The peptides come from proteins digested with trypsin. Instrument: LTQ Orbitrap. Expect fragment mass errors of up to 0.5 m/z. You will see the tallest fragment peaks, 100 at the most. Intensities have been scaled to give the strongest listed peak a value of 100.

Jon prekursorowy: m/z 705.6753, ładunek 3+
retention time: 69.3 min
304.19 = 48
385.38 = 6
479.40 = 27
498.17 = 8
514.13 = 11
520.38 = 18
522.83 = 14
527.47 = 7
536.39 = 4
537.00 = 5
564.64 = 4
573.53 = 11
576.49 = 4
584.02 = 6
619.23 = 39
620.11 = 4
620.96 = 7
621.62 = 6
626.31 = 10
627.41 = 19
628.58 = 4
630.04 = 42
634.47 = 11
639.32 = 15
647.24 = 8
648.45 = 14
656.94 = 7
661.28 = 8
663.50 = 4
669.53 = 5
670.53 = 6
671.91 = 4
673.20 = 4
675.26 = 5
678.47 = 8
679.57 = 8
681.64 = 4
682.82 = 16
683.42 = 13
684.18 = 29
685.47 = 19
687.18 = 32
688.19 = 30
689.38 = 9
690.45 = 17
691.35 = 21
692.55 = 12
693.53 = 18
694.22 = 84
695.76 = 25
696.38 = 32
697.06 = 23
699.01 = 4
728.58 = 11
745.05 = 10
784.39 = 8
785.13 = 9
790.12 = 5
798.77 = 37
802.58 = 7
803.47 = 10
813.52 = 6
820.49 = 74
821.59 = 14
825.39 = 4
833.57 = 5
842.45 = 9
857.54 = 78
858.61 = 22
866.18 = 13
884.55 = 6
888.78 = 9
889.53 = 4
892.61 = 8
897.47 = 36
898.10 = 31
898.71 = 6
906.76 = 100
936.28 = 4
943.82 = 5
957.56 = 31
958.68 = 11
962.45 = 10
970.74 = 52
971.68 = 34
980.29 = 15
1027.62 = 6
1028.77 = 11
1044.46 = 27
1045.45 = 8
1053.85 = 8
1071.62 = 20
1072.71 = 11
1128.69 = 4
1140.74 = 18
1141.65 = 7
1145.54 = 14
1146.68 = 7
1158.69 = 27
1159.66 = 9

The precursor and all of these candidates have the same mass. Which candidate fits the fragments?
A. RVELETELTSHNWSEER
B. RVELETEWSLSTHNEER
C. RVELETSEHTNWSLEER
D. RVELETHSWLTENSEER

The answer is RVELETELTSHNWSEER, option A. Matched b and y ions by option: 26 for A, 17 for B, 13 for C and 15 for D.

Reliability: confident
Peak annotations: {"304.19": "y2", "385.38": "b3", "479.40": "y7^2", "520.38": "y4", "522.83": "y8^2", "536.39": "b9^2", "573.53": "y9^2", "627.41": "b5", "628.58": "b5 M+1", "630.04": "y10^2", "648.45": "b11^2", "694.22": "y11^2", "728.58": "b6", "745.05": "y12^2", "798.77": "b13^2", "803.47": "y6-NH3", "820.49": "y6", "821.59": "y6 M+1", "857.54": "b7", "858.61": "b7 M+1", "866.18": "y14^2", "897.47": "b15-H2O^2", "906.76": "b15^2", "957.56": "y7", "958.68": "y7 M+1", "970.74": "b8 or b16^2", "980.29": "y16^2", "1044.46": "y8", "1045.45": "y8 M+1", "1071.62": "b9", "1072.71": "b9 M+1", "1145.54": "y9", "1146.68": "y9 M+1", "1158.69": "b10", "1159.66": "b10 M+1"}